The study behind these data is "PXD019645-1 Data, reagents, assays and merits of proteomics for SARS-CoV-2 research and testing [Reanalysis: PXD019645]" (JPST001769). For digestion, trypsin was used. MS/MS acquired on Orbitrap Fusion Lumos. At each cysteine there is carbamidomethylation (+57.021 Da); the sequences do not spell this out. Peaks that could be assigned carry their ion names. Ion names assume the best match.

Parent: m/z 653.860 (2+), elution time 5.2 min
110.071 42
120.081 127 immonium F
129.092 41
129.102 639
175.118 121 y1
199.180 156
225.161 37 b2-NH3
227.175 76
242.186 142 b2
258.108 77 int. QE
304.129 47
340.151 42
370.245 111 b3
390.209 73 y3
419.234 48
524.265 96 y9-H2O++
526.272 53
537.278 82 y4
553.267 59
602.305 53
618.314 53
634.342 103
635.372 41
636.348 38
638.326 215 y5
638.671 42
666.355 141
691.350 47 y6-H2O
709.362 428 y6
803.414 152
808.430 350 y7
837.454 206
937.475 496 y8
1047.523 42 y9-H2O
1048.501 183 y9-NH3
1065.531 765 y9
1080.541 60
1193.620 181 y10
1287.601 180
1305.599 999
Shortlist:
1. LKQEVATFSQR (prob. 0.99)
Molecular formula: C57H95N17O18
Theoretical neutral mass: 1305.7041 Da
Backbone bonds with an ion: 9 of 10
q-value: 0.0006
Observed mass: 1305.705 Da
Order not shown by the fragments: S9-Q10